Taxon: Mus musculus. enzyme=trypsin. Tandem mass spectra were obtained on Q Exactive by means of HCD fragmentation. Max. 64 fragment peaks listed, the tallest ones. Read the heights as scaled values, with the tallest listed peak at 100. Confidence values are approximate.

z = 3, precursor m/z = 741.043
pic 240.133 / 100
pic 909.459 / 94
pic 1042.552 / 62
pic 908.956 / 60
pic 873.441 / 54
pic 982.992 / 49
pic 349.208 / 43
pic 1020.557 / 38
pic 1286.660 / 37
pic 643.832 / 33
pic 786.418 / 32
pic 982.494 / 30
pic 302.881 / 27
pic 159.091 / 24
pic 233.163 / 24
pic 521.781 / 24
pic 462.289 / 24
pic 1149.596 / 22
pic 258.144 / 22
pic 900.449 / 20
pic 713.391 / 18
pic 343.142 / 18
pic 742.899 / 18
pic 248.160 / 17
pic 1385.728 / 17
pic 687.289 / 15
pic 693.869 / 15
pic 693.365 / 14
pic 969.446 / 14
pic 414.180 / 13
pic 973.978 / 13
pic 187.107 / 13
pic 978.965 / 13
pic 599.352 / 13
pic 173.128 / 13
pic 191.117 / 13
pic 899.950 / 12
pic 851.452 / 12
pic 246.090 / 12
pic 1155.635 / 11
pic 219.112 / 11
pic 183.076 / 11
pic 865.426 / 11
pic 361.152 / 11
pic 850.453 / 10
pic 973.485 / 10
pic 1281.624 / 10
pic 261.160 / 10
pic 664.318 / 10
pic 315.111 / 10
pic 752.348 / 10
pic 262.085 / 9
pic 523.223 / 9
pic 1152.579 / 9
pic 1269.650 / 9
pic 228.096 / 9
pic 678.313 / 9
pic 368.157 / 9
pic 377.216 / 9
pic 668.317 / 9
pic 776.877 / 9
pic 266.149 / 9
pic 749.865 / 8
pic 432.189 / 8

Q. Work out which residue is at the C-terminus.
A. That is lysine (K).

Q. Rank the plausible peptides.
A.
#1 GSLFAC(+71.04)SVVHEGLHNHLTTK 90%

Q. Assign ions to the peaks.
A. int. SV 187.11; int. FA-CO 191.12; int. FA 219.11; int. LF-CO 233.16; b3-H2O 240.13; int. AC(+71.04) 246.09; y2 248.16; b3 258.14; int. LF 261.16; int. C(+71.04)S 262.09; int. C(+71.04)SV-H2O 343.14; y3 349.21; int. C(+71.04)SV 361.15; int. AC(+71.04)SV 432.19; y4 462.29; y5 599.35; y11++ 643.83; y12++ 693.37; y12++ M+1 693.87; y6 713.39; y13++ 742.90; y14++ 786.42; y7 850.45; y15++ 873.44; y16-H2O++ 899.95; y16-NH3++ 900.45; y16++ 908.96; y16++ M+1 909.46; y17-H2O++ 973.49; y17-NH3++ 973.98; b18-NH3++ 978.97; y17++ 982.49; y17++ M+1 982.99; y9 1020.56; y10 1149.60; y11 1286.66; y12 1385.73